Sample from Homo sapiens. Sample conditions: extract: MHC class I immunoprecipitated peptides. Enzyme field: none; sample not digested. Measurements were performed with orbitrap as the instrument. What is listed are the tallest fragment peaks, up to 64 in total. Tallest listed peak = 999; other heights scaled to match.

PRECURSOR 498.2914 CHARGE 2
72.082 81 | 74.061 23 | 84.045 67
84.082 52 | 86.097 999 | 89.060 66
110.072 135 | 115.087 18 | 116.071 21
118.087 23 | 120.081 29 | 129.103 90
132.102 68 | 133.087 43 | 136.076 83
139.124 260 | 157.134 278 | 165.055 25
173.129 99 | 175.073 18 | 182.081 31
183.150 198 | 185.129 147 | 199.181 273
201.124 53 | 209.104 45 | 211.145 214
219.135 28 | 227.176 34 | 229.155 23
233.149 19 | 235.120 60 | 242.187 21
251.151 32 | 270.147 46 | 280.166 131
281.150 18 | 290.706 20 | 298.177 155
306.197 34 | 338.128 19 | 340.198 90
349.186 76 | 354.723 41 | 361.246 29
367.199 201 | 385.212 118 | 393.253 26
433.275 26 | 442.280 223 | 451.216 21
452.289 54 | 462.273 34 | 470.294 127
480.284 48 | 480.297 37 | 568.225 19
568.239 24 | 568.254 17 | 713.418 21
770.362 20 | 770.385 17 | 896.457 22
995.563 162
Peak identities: 74.061 Imm-T; 84.082 Imm-K-NH3; 86.097 Imm-L/I; 110.072 Imm-H; 132.102 y1; 157.134 a2; 185.129 b2; 229.155 y4-NH3 2+; 233.149 y2; 306.197 y5 2+; 338.128 int(CPH); 354.723 y6 2+; 361.246 y3; 480.297 int(HLKT)
Suggested sequence: ALCPHLKTL - 80%
Neutral mass: 994.568 Da